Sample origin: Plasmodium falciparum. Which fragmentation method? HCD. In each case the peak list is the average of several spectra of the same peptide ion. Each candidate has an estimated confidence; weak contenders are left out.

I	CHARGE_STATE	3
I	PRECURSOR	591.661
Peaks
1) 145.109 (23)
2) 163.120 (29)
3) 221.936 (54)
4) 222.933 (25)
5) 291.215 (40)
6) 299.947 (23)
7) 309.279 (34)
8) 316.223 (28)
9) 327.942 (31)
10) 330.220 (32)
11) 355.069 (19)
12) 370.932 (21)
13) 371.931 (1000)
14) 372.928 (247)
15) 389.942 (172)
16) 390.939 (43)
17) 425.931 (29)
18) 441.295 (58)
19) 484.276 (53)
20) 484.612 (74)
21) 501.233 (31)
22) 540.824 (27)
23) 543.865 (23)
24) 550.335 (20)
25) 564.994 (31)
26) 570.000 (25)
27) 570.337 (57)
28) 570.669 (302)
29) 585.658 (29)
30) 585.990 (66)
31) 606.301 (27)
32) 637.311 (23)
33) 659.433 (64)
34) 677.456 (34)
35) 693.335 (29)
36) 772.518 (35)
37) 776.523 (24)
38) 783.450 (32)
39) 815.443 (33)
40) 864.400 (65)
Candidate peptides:
1. (itraq4)-LK(itraq4)EIHGNSGIC(cam)TR	probable
PTMs: an iTRAQ 4-plex tag on the N-terminus, an iTRAQ 4-plex tag on K2 and carbamidomethylation on C11; Calculated mass: 1771.9607 Da; Intensity explained: 14%; Cleavages seen: 5 of 12
Identified fragments: 606.30 is y5; 693.34 is y6 +S; 864.40 is y8 +GN; 501.23 is y9²⁺ +H; 659.43 is b3 +(itraq4)-LK(itraq4)E; 330.22 is b3²⁺; 772.52 is b4 +I; 540.82 is b7²⁺ +HGN; 585.66 is prec-H2O³⁺; 585.99 is prec-NH3³⁺; 145.11 is tag ion